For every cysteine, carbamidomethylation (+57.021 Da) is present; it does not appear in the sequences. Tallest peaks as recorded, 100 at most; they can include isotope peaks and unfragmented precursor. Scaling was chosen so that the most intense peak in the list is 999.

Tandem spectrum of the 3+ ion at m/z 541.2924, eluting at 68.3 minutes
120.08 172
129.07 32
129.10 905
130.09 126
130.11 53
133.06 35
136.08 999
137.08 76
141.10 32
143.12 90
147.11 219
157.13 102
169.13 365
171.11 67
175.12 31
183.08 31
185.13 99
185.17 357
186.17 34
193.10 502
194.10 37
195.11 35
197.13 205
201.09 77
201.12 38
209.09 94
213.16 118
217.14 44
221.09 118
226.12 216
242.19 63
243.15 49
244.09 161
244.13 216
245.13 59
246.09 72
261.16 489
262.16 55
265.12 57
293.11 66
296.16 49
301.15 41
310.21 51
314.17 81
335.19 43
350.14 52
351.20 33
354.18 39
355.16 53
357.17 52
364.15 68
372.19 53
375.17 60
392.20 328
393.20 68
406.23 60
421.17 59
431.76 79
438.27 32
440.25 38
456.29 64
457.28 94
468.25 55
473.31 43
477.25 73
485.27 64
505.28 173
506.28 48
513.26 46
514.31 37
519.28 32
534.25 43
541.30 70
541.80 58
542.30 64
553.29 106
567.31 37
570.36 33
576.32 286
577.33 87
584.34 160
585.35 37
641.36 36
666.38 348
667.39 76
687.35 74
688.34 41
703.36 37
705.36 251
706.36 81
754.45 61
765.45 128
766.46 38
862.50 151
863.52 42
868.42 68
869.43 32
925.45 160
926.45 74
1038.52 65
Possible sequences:
* VLKDQIGYEALMNK [confident]
Modifications: none; Mass error: +0.5 ppm; Share of listed intensity explained: 56%; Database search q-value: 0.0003; Precursor neutral mass: 1620.855 Da; Order taken from the database: V1-L2, K3-Q5
What each peak is: 129.10: y1-H2O | 130.09: y1-NH3 | 130.11: y1-H2O isotope | 136.08: immonium Y | 137.08: immonium Y isotope | 147.11: y1 | 185.17: a2 | 186.17: a2 isotope | 213.16: b2 | 243.15: y2-H2O | 244.13: y2-NH3 | 245.13: y2-NH3 isotope | 261.16: y2 | 262.16: y2 isotope | 296.16: internal-EAL-H2O | 314.17: internal-EAL | 350.14: internal-GYE | 364.15: internal-YEA | 372.19: internal-KDQ | 375.17: y3-NH3 | 392.20: y3 | 393.20: y3 isotope | 438.27: b4-H2O | 485.27: internal-LKDQ | 505.28: y4 | 541.30: parent+++ | 567.31: b5-NH3 | 576.32: y5 | 577.33: y5 isotope | 584.34: b5 | 585.35: b5 isotope | 687.35: y6-H2O | 688.34: y6-NH3 | 705.36: y6 | 706.36: y6 isotope | 754.45: b7 | 868.42: y7 | 869.43: y7 isotope | 925.45: y8 | 926.45: y8 isotope | 1038.52: y9

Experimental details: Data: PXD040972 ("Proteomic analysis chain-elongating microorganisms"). Conditions of this sample: organism: Clostridium kluyveri-dominated enrichment culture; material: cell pellet; medium: mineral medium. Proteins were subjected to digestion with trypsin. Which instrument and fragmentation? Q Exactive and HCD.